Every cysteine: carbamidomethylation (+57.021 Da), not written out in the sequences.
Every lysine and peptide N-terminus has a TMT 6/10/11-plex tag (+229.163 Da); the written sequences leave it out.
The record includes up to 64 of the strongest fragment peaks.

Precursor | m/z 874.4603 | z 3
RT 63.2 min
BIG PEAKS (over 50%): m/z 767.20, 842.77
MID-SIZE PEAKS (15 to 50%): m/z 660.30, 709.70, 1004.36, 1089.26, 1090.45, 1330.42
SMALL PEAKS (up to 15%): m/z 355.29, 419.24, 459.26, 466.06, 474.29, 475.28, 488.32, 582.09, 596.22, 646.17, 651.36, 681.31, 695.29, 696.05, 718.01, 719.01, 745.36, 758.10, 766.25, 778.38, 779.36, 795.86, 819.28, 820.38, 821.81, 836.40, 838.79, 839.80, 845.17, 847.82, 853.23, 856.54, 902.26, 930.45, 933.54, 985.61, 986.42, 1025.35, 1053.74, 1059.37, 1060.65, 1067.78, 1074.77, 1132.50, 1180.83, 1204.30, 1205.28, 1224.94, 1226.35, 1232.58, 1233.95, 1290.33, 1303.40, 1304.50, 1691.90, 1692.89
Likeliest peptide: EDVKPYQVN(+0.98)GVNPAYPESR (95%)
PTMs: deamidation on N9
Formula: C111[13C]8H183N27[15N]2O37
Precursor mass error: +2.0 ppm
Share of listed intensity explained: 56%
From protein: Protein C-ets-1 (ETS1, P14921)
Protein positions: 135-153
Species: Homo sapiens
Labelled peaks: 767.20 = b9^2+, 1089.26 = y10, 1090.45 = y10 iso1, 660.30 = b7^2+, 709.70 = b8^2+, 1074.77 = y17^2+, 902.26 = b12^2+, 1067.78 = b15^2+, 474.29 = b2, 845.17 = b11^2+, 819.28 = y7, 1204.30 = y11, 488.32 = y4, 1205.28 = y11 iso1, 933.54 = y8, 930.45 = b4, 820.38 = y7 iso1, 1303.40 = y12, 651.36 = y5, 1304.50 = y12 iso1, 1692.89 = y15 iso1, 475.28 = b2 iso1, 1691.90 = y15

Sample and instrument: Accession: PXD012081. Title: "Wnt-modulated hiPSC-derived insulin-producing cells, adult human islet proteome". The sample originates from Homo sapiens. Sample conditions: run type: fraction series; material: hiPSC-derived pancreatic endocrine cells and adult pancreatic islets (mixed in TMT pool); extract: basic pH reversed-phase peptide fraction. Digested with trypsin. Acquisition details: instrument Orbitrap Fusion, fragmentation CID. Fragment masses are of low resolution, good to about 0.5 m/z.